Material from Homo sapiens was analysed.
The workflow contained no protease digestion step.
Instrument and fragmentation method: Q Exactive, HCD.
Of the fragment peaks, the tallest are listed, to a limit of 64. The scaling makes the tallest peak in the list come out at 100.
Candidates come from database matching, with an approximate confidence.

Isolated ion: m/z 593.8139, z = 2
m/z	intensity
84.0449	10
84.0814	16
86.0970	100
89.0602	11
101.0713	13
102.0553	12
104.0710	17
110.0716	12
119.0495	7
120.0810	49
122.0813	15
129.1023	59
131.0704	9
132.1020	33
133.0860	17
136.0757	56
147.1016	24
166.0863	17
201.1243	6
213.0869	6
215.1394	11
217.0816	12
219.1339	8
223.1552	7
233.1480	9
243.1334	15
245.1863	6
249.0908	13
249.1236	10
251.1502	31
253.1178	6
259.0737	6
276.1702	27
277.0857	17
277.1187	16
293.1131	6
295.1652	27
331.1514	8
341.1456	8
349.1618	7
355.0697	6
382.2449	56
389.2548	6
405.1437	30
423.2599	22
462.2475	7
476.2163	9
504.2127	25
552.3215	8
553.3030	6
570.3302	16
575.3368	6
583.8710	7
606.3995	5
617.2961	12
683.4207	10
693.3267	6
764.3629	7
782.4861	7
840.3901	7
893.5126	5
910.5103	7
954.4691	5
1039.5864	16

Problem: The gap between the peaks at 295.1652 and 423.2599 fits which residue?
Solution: The gap is 128.0947, which matches lysine (K), residue mass 128.0950.

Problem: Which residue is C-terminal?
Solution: Leucine or isoleucine, i.e. L/I.

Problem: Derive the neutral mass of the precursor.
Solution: The calculation (m/z − 1.00728) × 2 returns 1185.613 Da.

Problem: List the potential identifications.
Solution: M(+15.99)EQVIFKYL
Probability: 0.99

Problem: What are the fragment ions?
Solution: 86.0970 is imm(L/I); 136.0757 is imm(Y); 120.0810 is imm(F); 132.1020 is y1; 405.1437 is b3; 276.1702 is int(FK); 295.1652 is y2; 504.2127 is b4; 423.2599 is y3; 277.0857 is b2; 570.3302 is y4; 1039.5864 is y8; 84.0814 is imm(K-NH3); 249.0908 is a2; 101.0713 is imm(Q); 617.2961 is b5; 102.0553 is imm(E); 84.0449 is imm(E-H2O); 476.2163 is a4; 552.3215 is y4-H2O; 341.1456 is b3-CH4SO; 782.4861 is y6; 764.3629 is b6; 259.0737 is b2-H2O; 553.3030 is y4-NH3; 213.0869 is b2-CH4SO; 389.2548 is int(IFK); 893.5126 is y7-NH3

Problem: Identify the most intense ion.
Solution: For m/z 86.0970, the assignment is imm(L/I): the immonium ion of leucine or isoleucine.